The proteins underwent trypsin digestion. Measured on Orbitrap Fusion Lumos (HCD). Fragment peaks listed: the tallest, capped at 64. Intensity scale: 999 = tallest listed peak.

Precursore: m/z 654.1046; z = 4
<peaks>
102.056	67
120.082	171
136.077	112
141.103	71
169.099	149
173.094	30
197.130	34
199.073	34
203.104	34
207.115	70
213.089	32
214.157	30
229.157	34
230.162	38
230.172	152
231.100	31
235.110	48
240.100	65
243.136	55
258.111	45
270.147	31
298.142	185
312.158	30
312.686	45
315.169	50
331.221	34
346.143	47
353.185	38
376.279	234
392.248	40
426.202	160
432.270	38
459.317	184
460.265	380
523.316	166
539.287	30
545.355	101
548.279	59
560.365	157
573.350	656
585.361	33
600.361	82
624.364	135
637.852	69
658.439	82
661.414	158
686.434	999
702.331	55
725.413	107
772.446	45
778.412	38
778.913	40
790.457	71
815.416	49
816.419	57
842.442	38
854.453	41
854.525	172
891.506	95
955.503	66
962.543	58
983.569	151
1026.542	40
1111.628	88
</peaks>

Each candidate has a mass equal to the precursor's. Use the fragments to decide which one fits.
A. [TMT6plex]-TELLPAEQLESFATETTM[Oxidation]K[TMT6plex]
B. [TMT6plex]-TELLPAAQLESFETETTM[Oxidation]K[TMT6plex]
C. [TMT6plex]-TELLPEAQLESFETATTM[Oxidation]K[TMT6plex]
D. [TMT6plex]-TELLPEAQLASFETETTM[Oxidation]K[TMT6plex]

A, that is, [TMT6plex]-TELLPAEQLESFATETTM[Oxidation]K[TMT6plex].

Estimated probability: 99%
Fragment matches:
686.434 → b4
573.350 → b3
460.265 → b2
376.279 → y1
298.142 → internal-PAE
459.317 → y2-CH4SO
854.525 → b6
120.082 → F immonium
523.316 → y2
426.202 → internal-PAEQ
661.414 → y4-CH4SO
560.365 → y3-CH4SO
230.172 → intact tag
983.569 → b7
169.099 → internal-PA
624.364 → y3
725.413 → y4
545.355 → a3
891.506 → y6-CH4SO
1111.628 → b8
658.439 → a4
141.103 → internal-PA-CO
790.457 → y5-CH4SO
207.115 → internal-SF-CO
102.056 → E immonium
955.503 → y6
240.100 → internal-EQ-H2O
962.543 → y7-CH4SO
243.136 → internal-EL
235.110 → internal-SF
312.686 → y3²⁺
258.111 → internal-EQ
854.453 → y5
1026.542 → y7
432.270 → a2
203.104 → internal-TT
331.221 → b1
213.089 → internal-TE-H2O
231.100 → internal-TE
173.094 → internal-AT
539.287 → y17⁴⁺